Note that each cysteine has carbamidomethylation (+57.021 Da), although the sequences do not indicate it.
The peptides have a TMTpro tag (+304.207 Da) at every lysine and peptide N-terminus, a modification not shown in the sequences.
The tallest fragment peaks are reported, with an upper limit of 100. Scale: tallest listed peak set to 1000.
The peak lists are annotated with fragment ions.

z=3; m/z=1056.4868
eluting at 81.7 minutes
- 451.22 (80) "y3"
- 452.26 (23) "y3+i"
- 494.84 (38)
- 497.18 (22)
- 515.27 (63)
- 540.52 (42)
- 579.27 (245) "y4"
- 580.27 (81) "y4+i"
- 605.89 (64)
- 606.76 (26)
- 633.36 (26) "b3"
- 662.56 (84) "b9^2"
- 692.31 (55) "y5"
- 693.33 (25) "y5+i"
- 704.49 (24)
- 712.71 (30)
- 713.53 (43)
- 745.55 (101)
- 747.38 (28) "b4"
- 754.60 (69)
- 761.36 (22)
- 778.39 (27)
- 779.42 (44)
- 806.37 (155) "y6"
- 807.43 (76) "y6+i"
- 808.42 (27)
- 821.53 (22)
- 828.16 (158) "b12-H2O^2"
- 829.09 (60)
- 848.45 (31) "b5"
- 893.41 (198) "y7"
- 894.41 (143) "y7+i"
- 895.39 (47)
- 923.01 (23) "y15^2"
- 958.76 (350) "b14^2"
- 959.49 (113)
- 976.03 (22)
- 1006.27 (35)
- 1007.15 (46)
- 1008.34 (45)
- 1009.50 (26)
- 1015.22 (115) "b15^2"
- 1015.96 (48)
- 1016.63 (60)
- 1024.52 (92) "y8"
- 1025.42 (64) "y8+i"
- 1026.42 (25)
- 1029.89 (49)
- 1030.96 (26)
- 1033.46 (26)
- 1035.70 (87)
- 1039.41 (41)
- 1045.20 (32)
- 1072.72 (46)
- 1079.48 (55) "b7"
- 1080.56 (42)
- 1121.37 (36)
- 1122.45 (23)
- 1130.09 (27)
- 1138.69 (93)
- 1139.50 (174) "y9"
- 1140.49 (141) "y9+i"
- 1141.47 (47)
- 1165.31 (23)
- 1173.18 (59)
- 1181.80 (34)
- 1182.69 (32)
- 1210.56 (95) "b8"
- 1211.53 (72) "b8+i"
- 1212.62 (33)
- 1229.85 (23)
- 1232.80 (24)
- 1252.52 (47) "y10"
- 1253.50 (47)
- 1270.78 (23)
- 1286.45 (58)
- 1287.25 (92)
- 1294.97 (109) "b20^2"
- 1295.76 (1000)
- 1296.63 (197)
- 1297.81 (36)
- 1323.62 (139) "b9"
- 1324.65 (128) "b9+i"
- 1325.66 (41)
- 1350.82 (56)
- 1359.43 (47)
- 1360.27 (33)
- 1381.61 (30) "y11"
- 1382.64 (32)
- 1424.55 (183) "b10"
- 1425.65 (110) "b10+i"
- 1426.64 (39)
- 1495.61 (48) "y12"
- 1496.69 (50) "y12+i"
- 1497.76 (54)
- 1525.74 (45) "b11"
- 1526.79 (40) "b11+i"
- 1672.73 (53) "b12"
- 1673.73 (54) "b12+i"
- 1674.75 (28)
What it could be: {"EAQNTCAMLTTFNEIDMSNIQEM[Oxidation]R": "99%"}
Monoisotopic mass: 3166.4364 Da
Mass error: +0.7 ppm
Cleavages seen: 18 of 23
Protein: Dihydrolipoyllysine-residue succinyltransferase component of 2-oxoglutarate dehydrogenase complex, mitochondrial (DLST, P36957)
Protein positions: 240-263
Protein's organism: Homo sapiens
Precursor neutral mass: 3166.439 Da

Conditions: The sample was obtained from Homo sapiens. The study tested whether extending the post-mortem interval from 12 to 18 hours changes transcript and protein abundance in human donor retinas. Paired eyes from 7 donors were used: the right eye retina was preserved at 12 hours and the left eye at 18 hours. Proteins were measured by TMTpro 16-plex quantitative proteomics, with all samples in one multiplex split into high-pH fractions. Sample conditions: material: retina (macular punch inferior to fovea); mixed in multiplex: post-mortem interval 12 h and 18 h, 7 donors; fraction: high pH fraction 22% acetonitrile. The peptides come from proteins digested with trypsin. The spectra come from Orbitrap Eclipse, and fragmentation was by CID. The fragment scans are low resolution (about ±0.5 m/z).